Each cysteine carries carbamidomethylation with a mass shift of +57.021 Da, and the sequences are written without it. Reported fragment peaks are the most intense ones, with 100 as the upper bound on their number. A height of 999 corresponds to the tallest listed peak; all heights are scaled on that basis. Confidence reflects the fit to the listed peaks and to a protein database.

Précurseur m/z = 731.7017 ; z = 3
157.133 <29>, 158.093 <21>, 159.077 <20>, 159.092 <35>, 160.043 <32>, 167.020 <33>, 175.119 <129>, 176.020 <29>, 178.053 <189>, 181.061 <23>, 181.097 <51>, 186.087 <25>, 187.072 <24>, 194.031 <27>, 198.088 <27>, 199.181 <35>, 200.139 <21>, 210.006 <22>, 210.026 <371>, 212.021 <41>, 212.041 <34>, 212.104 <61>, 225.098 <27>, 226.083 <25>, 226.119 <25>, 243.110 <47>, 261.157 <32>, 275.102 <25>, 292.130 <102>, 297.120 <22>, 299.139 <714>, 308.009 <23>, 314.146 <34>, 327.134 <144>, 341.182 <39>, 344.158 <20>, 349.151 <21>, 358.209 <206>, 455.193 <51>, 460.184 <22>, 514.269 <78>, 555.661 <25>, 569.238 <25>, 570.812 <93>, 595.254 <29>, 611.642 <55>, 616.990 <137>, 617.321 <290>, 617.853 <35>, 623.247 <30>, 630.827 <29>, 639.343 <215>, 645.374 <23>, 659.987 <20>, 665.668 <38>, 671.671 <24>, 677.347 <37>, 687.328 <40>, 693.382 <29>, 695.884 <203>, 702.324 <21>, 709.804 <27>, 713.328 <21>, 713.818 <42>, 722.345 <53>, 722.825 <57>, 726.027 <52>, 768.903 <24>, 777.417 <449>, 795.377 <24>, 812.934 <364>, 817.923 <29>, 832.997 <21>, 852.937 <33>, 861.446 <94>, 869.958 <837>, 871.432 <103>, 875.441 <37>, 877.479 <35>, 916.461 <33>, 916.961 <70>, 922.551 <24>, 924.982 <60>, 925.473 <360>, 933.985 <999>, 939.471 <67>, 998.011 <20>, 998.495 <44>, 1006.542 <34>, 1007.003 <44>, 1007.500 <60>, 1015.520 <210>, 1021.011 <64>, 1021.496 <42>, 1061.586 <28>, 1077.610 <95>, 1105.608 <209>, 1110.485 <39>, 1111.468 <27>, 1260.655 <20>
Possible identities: {"YYQNAYLHLRPFYSTTR": "almost certain, 99%"}
Modifications: none | Molecular formula: C103H145N27O27 | Mass error: +1.3 ppm | Organism: Homo sapiens
Annotation: 158.09 (y1-NH3) | 175.12 (y1) | 186.09 (internal NA) | 243.11 (internal QN) | 292.13 (internal YQ) | 299.14 (a2) | 314.15 (internal QNA) | 327.13 (b2) | 349.15 (internal NAY) | 455.19 (b3) | 514.27 (y8 2+) | 569.24 (b4) | 570.81 (y9 2+) | 623.25 (b5-NH3) | 630.83 (y10-NH3 2+) | 639.34 (y10 2+) | 677.35 (y16 3+) | 695.88 (y11 2+) | 726.03 (p-NH3 3+) | 768.90 (y12-NH3 2+) | 777.42 (y12 2+) | 812.93 (y13 2+) | 861.45 (y14-NH3 2+) | 869.96 (y14 2+) | 871.43 (y7) | 924.98 (y15-H2O 2+) | 925.47 (y15-NH3 2+) | 933.99 (y15 2+) | 1007.00 (y16-NH3 2+) | 1007.50 (y16-NH3 2+ M+1) | 1015.52 (y16 2+) | 1260.66 (y10-NH3)

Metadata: The sample material stems from Homo sapiens. The sample: material: reconstructed human epidermis. Peptides were produced with trypsin as the protease. The experiment used Q Exactive HF as its mass spectrometer.